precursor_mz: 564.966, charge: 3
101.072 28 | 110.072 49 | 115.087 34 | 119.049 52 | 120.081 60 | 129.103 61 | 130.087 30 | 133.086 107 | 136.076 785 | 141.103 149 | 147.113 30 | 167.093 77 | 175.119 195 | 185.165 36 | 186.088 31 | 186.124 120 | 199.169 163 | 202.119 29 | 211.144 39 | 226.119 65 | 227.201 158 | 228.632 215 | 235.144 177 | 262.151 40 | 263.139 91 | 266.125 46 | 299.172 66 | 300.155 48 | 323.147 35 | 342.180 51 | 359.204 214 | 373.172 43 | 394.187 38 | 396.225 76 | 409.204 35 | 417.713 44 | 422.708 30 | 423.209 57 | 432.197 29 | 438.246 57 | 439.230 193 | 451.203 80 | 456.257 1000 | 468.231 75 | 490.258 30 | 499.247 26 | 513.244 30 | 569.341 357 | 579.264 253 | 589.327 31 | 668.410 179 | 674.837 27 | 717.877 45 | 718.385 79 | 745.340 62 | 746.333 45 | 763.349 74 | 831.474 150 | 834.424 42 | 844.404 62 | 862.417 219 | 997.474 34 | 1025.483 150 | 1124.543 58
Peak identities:
immonium Q 101.072
immonium H 110.072
immonium Y 136.076
y1+ 175.119
b2+ 186.088
internal LP 211.144
internal QP 226.119
y4++ 228.632
internal VY-CO 235.144
y2+ 262.151
internal VY 263.139
internal AH[Carbamidomethyl] 266.125
internal H[Carbamidomethyl]Q 323.147
y3-NH3+ 342.180
y3+ 359.204
b7-H2O++ 373.172
internal QAH[Carbamidomethyl] 394.187
b8-H2O++ 422.708
a4+ 423.209
y4-H2O+ 438.246
y4-NH3+ 439.230
b4+ 451.203
y4+ 456.257
b9++ 513.244
y5+ 569.341
b5+ 579.264
y6+ 668.410
b7-H2O+ 745.340
b7+ 763.349
y7+ 831.474
a8+ 834.424
b8-H2O+ 844.404
b8+ 862.417
b9+ 1025.483
b10+ 1124.543
Call: GQAH[Carbamidomethyl]QPSVYVLPPSR
Reliability: 65%
Lower-ranked matches: [Carbamidomethyl]-GQAHQPSVYVLPPSR, probability 10%
The fragments leave the site open.
Precursor neutral mass: 1691.876 Da

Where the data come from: The sample was sourced from Canis lupus familiaris. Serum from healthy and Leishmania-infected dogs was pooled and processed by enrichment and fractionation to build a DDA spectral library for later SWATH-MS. Pooled serum digested with trypsin, optionally ProteoMiner-enriched or SCX-fractionated (100, 200, 400 mM NH4HCO3); iRT peptides added; nanoLC 120 min gradient, Q Exactive Plus DDA Top10. Conditions of this sample: material: serum; extract: SCX elution 100 mM NH4HCO3. Protein cleavage by trypsin.